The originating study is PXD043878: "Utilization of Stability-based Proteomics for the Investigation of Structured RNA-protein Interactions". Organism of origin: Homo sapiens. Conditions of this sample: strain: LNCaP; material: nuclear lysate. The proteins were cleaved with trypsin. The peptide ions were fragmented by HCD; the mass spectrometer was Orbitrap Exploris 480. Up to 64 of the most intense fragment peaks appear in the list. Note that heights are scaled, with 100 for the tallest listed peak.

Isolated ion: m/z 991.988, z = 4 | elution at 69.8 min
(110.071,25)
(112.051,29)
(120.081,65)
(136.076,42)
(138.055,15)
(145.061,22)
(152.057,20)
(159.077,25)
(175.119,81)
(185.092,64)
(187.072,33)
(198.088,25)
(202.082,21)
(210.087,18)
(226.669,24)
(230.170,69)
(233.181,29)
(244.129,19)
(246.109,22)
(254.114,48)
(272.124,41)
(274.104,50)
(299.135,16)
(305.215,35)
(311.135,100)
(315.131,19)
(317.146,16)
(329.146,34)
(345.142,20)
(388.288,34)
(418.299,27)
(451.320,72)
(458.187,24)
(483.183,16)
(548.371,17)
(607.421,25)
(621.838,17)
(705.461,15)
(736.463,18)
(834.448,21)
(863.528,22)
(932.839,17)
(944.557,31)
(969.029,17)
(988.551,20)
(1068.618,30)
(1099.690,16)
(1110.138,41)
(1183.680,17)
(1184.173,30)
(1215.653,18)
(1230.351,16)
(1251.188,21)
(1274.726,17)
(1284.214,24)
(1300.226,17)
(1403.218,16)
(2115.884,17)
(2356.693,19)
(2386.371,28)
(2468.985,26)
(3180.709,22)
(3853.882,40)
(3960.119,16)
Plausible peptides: {"[+42.0106]-AASGESGTSGGGGSTEEAFM[+15.9949]TFYSEVK[+304.2071]QIEK[+304.2071]R": 0.90}
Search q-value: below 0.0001
Species: Homo sapiens
Neutral mass: 3963.923 Da
Annotation:
immonium F	120.081
immonium Y	136.076
y1	175.119
b2	185.092
internal SGG	202.082
a3	244.129
internal SGT	246.109
b3-H2O	254.114
b3	272.124
internal SGE	274.104
cleaved tag	305.215
b4-H2O	311.135
b4	329.146
internal ASGE	345.142
b5	458.187
y2	607.421
y6^2+	705.461
y3	736.463
y10^2+	944.557
y12^2+	1068.618
y15^2+	1251.188